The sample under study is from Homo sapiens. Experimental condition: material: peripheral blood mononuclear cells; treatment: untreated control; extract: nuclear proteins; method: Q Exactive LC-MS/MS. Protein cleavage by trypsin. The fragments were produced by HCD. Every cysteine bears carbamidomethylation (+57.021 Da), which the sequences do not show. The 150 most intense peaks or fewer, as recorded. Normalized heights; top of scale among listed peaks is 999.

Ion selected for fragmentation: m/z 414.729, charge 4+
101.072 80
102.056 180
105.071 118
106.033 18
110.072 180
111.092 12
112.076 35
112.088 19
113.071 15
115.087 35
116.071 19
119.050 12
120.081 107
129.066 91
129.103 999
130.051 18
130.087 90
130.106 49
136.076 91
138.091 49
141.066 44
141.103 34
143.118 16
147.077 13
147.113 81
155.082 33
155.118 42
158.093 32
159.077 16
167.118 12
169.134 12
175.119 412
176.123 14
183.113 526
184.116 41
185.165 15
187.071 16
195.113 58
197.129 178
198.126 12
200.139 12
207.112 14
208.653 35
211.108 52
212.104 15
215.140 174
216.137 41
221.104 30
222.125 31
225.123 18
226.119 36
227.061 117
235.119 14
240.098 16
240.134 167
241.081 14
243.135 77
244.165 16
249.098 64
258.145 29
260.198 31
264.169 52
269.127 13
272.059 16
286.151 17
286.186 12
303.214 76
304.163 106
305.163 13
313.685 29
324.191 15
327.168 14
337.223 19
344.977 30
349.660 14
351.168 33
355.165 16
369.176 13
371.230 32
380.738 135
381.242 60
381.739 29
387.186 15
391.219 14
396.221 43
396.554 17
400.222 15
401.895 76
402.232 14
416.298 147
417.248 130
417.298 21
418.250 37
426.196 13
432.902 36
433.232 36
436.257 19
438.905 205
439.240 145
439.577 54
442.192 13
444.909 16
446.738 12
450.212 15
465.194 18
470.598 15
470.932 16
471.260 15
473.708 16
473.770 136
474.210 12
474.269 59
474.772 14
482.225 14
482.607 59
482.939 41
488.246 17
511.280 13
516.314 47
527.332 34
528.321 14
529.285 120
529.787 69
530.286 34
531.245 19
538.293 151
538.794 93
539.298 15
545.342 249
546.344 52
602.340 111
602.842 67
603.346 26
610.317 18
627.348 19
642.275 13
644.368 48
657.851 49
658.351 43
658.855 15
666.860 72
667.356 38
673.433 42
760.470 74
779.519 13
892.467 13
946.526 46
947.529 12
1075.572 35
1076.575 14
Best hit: (-17.03)-QVLEKEGESKELKR (0.99)
Molecular formula: C71H122N20O25 | Monoisotopic mass: 1654.8890 Da | Share of listed intensity explained: 43% | Source protein: Nuclear mitotic apparatus protein 1 (NUMA1, Q14980) | Taxon: Homo sapiens | Measured neutral mass: 1654.887 Da
Assignments:
- imm Q, 101.072
- imm E, 102.056
- imm R-NH3, 112.088
- y1-NH3+, 158.093
- y1+, 175.119
- y1+ M+1, 176.123
- a2+, 183.113
- a2+ M+1, 184.116
- y3-NH3++, 200.139
- y3++, 208.653
- b2+, 211.108
- y4-H2O++, 264.169
- y2-NH3+, 286.186
- y2+, 303.214
- b3+, 324.191
- y5++, 337.223
- internal EKE-H2O, 369.176
- internal LEK, 371.230
- y6++, 380.738
- y6++ M+1, 381.242
- internal EKE, 387.186
- y10+++, 401.895
- y10+++ M+1, 402.232
- y7-H2O++, 436.257
- y11+++, 444.909
- y8++, 473.770
- y8++ M+1, 474.269
- y8++ M+2, 474.772
- y12+++, 482.607
- y12+++ M+1, 482.939
- y4-H2O+, 527.332
- y4-NH3+, 528.321
- y9-H2O++, 529.285
- y9-H2O++ M+1, 529.787
- y9-H2O++ M+2, 530.286
- y9++, 538.293
- y9++ M+1, 538.794
- y9++ M+2, 539.298
- y4+, 545.342
- y4+ M+1, 546.344
- y10++, 602.340
- y10++ M+1, 602.842
- y10++ M+2, 603.346
- y11-H2O++, 657.851
- y11-H2O++ M+1, 658.351
- y11-H2O++ M+2, 658.855
- y11++, 666.860
- y11++ M+1, 667.356
- y5+, 673.433
- y6+, 760.470
- y8+, 946.526
- y8+ M+1, 947.529
- y9+, 1075.572
- y9+ M+1, 1076.575